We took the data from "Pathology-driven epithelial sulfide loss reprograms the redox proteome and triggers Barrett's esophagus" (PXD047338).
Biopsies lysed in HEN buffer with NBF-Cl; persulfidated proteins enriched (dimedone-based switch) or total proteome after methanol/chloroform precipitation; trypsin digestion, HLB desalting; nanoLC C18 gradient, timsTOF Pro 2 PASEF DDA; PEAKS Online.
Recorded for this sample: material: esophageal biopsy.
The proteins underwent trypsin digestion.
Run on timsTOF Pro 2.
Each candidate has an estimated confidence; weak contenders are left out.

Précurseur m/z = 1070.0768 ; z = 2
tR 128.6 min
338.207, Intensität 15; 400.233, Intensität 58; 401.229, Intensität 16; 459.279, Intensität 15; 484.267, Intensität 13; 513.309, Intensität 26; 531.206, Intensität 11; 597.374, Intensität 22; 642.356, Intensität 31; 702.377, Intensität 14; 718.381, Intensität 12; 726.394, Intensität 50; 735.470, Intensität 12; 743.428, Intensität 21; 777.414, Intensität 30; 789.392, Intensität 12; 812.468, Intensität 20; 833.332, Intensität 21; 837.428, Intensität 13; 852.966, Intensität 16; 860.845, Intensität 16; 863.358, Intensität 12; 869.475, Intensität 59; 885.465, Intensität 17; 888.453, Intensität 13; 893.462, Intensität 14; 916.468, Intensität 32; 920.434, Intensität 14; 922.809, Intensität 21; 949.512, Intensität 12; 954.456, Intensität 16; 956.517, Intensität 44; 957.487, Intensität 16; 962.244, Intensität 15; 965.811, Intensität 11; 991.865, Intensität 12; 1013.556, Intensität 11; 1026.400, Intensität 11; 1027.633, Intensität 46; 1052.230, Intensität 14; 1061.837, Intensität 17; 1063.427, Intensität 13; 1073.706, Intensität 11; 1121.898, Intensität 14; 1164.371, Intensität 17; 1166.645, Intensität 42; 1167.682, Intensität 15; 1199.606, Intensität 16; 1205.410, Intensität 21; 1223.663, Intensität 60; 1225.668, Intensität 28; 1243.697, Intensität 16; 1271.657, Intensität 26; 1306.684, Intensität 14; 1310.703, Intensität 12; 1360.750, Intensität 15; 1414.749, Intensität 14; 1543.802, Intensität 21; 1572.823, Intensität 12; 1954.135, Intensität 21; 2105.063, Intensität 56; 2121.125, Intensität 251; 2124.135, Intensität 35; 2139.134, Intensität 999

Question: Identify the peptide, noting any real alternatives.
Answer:
#1 QLLLEEW(kyn)GPLSGGLELPQR | strong, 90%

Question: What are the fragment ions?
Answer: b3-NH3 338.21; y3 400.23; y4 513.31; y5 642.36; b6 726.39; y7 812.47; y8 869.48; b7 916.47; y17(2+) 949.51; y9 956.52; y11 1166.65; y12 1223.66; p 2139.13

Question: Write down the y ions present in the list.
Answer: y3, y4, y5, y7, y8, y9, y11, y12 and y17.

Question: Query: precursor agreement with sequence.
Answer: The calculated m/z comes out at 1070.0759, for an error of +0.9 ppm.